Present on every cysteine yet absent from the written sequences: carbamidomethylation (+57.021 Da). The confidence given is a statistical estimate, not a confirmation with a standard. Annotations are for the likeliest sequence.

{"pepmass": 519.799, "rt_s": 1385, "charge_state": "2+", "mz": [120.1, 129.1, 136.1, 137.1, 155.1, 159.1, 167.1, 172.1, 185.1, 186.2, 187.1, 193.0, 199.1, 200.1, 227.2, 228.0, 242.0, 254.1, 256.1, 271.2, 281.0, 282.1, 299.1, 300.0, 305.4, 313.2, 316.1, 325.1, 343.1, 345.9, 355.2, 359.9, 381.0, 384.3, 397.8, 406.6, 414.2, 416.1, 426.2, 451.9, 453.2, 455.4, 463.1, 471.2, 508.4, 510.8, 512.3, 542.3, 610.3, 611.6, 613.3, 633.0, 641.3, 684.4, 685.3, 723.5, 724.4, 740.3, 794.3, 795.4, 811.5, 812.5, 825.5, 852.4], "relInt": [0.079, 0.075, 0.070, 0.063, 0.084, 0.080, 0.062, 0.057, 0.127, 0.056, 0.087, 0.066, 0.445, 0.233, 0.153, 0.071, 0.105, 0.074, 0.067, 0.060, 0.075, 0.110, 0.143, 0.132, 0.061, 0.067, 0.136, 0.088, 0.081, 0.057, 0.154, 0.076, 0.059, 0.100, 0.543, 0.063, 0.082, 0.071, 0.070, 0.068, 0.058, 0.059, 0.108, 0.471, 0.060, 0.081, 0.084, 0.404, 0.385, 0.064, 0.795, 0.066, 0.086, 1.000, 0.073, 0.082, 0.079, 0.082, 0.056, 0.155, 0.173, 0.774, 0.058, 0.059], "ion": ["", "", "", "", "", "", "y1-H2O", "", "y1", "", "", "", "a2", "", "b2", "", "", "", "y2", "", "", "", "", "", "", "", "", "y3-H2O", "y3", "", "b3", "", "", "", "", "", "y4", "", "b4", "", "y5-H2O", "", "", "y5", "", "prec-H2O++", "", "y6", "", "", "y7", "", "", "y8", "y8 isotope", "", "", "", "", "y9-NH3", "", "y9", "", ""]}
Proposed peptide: LLQAAAGASAR(+10)
Assignment confidence: near certain
Could also be: none close
Backbone bonds with an ion: 9 of 10
Organism: Homo sapiens
Residues whose order the peaks leave open: none

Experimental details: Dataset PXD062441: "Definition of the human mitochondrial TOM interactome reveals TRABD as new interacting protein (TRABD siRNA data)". The sample is from Homo sapiens. The peptides result from digestion with trypsin. Fragmentation by HCD; spectra measured on Orbitrap Ascend. Fragment masses are of low resolution, good to about 0.5 m/z.